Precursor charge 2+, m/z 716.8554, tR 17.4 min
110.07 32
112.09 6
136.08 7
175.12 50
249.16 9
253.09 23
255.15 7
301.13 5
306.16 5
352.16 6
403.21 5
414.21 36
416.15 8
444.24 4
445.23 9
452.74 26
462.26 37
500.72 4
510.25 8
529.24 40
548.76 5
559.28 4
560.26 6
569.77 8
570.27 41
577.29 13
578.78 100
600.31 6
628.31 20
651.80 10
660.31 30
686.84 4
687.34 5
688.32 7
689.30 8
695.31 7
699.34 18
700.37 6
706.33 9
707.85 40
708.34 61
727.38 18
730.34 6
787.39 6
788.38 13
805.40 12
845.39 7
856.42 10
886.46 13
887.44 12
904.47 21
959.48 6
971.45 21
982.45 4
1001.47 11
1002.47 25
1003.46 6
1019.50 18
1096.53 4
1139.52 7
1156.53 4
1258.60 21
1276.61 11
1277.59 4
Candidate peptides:
1. LYHDVVEDMRR, 99%
Monoisotopic mass: 1431.6929 Da
Protein's organism: Akkermansia muciniphila
Neutral mass: 1431.696 Da
What each peak is:
- y1, 175.12
- y3, 462.26
- y4, 577.29
- y5, 706.33
- y6, 805.40
- y7, 904.47
- y7++, 452.74
- y8, 1019.50
- y8++, 510.25
- y9++, 578.78
- y10++, 660.31
- b3, 414.21
- b4, 529.24
- b5, 628.31
- b6, 727.38
- b7, 856.42
- b8, 971.45
- y3-NH3, 445.23
- y4-H2O, 559.28
- y4-NH3, 560.26
- y5-H2O, 688.32
- y5-NH3, 689.30
- y6-H2O, 787.39
- y6-NH3, 788.38
- y7-H2O, 886.46
- y7-NH3, 887.44
- y8-NH3, 1002.47
- y9-NH3, 1139.52
- y9-H2O++, 569.77
- y9-NH3++, 570.27
- y10-NH3++, 651.80
- a2, 249.16
- a5, 600.31
- prec-H2O++, 707.85
- prec-NH3++, 708.34
- int HD, 253.09
- int YH, 301.13
- int HDV, 352.16
- int YHD, 416.15
- immonium H, 110.07
- immonium R-NH3, 112.09
- immonium Y, 136.08

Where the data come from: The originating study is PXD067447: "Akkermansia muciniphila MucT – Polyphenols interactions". organism=Akkermansia muciniphila ATCC BAA-835. Recorded for this sample: strain: MucT (ATCC BAA-835); material: cells; medium: basal medium; treatment: vehicle control; time: 21 h. Enzymatic digestion was performed using trypsin. Instrument: Orbitrap Exploris 480 (fragmentation by HCD).